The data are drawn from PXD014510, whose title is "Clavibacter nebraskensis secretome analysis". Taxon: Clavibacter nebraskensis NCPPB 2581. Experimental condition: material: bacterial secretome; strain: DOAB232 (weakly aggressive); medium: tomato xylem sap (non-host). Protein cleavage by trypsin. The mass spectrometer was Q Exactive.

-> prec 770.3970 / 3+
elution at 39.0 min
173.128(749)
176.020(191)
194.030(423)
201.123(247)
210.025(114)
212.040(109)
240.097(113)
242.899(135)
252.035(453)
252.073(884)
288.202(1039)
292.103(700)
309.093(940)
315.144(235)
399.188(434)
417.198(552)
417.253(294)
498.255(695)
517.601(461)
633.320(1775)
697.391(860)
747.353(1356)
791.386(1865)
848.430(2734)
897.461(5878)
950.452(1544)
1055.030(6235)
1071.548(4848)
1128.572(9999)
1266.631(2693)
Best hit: TVDTVVLSTQHGPQVSQEDLR (0.90)
Molecular formula: C97H161N29O36
Share of listed intensity explained: 73%
Cleavages seen: 9 of 20
Source protein: S-adenosylmethionine synthase (metK, A0AAI9EKP7)
Organism: Clavibacter nebraskensis
Neutral mass: 2308.169 Da
Order taken from the database: T1-V2, D3-T4, V6-L7, S8-Q10, P13-V15, S16-D19, L20-R21
Peak labels:
173.128(749) <a2>
176.020(191) <?>
194.030(423) <?>
201.123(247) <b2>
210.025(114) <?>
212.040(109) <?>
240.097(113) <?>
242.899(135) <?>
252.035(453) <?>
252.073(884) <?>
288.202(1039) <y2>
292.103(700) <?>
309.093(940) <?>
315.144(235) <?>
399.188(434) <b4-H2O>
417.198(552) <b4>
417.253(294) <?>
498.255(695) <b5-H2O>
517.601(461) <?>
633.320(1775) <y11++>
697.391(860) <?>
747.353(1356) <y6>
791.386(1865) <y14++>
848.430(2734) <?>
897.461(5878) <y16++>
950.452(1544) <?>
1055.030(6235) <y19++>
1071.548(4848) <y9>
1128.572(9999) <y10>
1266.631(2693) <?>